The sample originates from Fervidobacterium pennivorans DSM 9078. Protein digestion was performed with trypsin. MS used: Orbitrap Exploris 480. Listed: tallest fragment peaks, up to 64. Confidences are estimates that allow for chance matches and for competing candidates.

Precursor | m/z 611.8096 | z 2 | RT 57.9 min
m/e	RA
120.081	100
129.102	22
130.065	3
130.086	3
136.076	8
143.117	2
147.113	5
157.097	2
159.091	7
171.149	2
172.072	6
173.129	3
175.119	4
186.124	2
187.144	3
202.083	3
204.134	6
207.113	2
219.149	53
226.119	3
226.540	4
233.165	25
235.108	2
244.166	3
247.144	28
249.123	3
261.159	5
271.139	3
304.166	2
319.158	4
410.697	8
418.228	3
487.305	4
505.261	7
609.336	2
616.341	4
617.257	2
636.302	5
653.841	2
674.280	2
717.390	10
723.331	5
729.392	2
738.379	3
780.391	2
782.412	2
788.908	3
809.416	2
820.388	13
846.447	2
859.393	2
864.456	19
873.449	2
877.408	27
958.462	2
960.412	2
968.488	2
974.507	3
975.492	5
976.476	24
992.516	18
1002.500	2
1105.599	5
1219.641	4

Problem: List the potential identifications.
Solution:
* FVVGPSMSVDGK (almost certain)

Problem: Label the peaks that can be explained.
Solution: 147.113: y1, 204.134: y2, 319.158: y3, 418.228: y4, 505.261: y5, 636.302: y6, 723.331: y7, 820.388: y8, 410.697: y8++, 877.408: y9, 976.476: y10, 247.144: b2, 129.102: y1-H2O, 130.086: y1-NH3, 186.124: y2-H2O, 859.393: y9-H2O, 958.462: y10-H2O, 219.149: a2, 157.097: internal-VG, 617.257: internal-PSMSVD, 120.081: immonium F

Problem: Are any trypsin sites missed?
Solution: Count: 0.

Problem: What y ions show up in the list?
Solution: y1, y2, y3, y4, y5, y6, y7, y8, y9 and y10.